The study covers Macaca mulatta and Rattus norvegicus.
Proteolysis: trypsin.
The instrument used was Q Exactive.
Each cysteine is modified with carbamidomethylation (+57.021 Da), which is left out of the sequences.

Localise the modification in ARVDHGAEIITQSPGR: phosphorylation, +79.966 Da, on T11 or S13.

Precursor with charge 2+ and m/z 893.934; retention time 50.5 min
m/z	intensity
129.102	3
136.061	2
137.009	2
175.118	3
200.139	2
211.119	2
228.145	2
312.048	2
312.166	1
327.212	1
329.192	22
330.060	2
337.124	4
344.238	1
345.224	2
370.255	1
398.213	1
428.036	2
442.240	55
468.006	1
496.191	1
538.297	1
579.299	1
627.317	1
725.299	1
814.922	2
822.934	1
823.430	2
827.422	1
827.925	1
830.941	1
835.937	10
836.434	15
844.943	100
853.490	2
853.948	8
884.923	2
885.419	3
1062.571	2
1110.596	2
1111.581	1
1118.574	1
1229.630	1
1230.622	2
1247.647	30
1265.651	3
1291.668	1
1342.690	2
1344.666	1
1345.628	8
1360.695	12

site: S13 | peptide: ARVDHGAEIITQS(ph)PGR. S13, not T11, is consistent with y4 at 496.191 and b12 at 1291.668.

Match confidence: 99%
Fragment ions:
844.943: p-98(2+)
442.240: b4
1247.647: y12-98
329.192: y3
1360.695: b13-98
1345.628: y12
175.118: y1
885.419: p-17(2+)
884.923: p-18(2+)
1110.596: y11-98
211.119: b2-17
853.490: y8-98
1062.571: b10
228.145: b2
579.299: b5
1291.668: b12
398.213: y4-98
327.212: b3
312.166: y3-17
496.191: y4
627.317: y6-98
725.299: y6